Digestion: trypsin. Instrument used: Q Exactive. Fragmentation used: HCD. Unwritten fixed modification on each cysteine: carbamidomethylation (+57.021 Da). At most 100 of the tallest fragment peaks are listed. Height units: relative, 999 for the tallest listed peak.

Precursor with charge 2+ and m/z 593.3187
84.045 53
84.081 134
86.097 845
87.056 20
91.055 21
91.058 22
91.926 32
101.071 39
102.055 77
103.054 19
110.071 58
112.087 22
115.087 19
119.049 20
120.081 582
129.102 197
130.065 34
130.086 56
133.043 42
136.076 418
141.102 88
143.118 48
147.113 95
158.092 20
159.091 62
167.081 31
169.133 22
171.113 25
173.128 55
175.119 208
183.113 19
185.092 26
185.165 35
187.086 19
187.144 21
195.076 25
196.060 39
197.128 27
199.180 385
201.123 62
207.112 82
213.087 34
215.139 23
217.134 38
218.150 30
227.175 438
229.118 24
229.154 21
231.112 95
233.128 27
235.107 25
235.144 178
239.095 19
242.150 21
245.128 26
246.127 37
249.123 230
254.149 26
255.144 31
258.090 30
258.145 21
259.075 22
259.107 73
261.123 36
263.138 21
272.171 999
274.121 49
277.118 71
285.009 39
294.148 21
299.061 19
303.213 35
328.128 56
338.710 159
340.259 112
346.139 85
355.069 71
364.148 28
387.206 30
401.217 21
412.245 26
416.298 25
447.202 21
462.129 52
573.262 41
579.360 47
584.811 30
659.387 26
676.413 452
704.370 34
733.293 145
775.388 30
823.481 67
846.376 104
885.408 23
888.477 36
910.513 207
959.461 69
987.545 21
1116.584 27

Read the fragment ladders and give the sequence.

The precursor appears at m/z 593.3187 with charge 2+; its neutral mass is 1184.623 Da.

y series read C-terminus first; origin at water plus a proton (19.018):
y1 175.119: +156.101 = R
y2 272.171: +97.052 = P
y ion 573.262: +301.091 = a gap that fits D + W (order open)
y ion 733.293: +160.031 = C(+57.02)
y ion 846.376: +113.083 = L/I
y ion 959.461: +113.085 = L/I
From the final y ion to the whole peptide (MH+): 226.17 = possibly L/I + L/I

The b ions, taken from the N-terminus, build up from a proton (1.007):
b2 227.175: +226.168 = possibly L/I + L/I
b3 340.259: +113.084 = L/I

Reading, N- to C-terminus: (226.168 Da)LLC(301.091 Da)PR (unresolved stretches are given as masses). L stands for leucine or isoleucine, which have the same mass.

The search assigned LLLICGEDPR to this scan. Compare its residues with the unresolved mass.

LL weighs 226.168, for the gap of 226.168.
GED weighs 301.091, for the gap of 301.091.
Whole peptide: calculated 1184.622 Da, measured 1184.623.

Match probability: 99%
Identified fragments: y1 +R at 175.119, y2 +P at 272.171, y5 +GED at 573.262, y6 +C at 733.293, y7 +I at 846.376, y8 +L at 959.461, b2 +LL at 227.175, b3 +L at 340.259, y1-NH3 at 158.092, y2-NH3 at 255.144, a2 at 199.180, LIC internal at 387.206, CGED internal at 462.129, immonium E-H2O at 84.045, immonium L/I at 86.097, immonium E at 102.055, immonium R-NH3 at 112.087, immonium C(cam) at 133.043